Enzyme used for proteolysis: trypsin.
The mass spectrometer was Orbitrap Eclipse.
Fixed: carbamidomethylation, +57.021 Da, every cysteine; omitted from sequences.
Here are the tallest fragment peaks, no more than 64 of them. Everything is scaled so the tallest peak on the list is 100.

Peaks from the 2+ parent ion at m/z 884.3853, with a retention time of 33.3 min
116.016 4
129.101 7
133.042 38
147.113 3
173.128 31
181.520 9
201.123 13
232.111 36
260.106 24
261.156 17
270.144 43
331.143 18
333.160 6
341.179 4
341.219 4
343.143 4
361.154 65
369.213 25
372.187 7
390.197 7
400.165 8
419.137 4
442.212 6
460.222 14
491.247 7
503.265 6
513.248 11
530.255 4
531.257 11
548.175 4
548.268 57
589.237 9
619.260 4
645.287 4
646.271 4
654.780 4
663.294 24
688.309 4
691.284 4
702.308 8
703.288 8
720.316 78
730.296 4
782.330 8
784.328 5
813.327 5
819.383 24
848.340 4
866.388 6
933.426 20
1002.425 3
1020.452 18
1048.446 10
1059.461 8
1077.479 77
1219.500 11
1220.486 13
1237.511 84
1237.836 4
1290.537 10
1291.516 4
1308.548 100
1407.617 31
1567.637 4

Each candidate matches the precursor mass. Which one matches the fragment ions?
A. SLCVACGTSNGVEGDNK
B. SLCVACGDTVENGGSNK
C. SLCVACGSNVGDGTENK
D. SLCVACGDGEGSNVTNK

Selected: C, SLCVACGSNVGDGTENK. Matching b and y ions: 16 for A, 16 for B, 24 for C and 16 for D.

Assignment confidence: very strong, 99%
Matched peaks: {"y1-H2O": 129.101, "imm(C(cam))": 133.042, "y1": 147.113, "a2": 173.128, "b2": 201.123, "int CV-CO": 232.111, "int CV": 260.106, "y2": 261.156, "int CVA": 331.143, "a3": 333.160, "b3-H2O": 343.143, "b3": 361.154, "y3-H2O": 372.187, "y3": 390.197, "int CGSN": 419.137, "b4-H2O": 442.212, "b4": 460.222, "y4": 491.247, "a5": 503.265, "b5-H2O": 513.248, "y5-H2O": 530.255, "b5": 531.257, "y5": 548.268, "y12++": 619.260, "y6-H2O": 645.287, "y6-NH3": 646.271, "y13++": 654.780, "y6": 663.294, "b6": 691.284, "y7-H2O": 702.308, "y7-NH3": 703.288, "y7": 720.316, "b7-H2O": 730.296, "y15++": 784.328, "y8": 819.383, "y9": 933.426, "y10": 1020.452, "b10": 1048.446, "y11-H2O": 1059.461, "y11": 1077.479, "y12-H2O": 1219.500, "y12": 1237.511, "y13-H2O": 1290.537, "y13-NH3": 1291.516, "y13": 1308.548, "y14": 1407.617, "y15": 1567.637}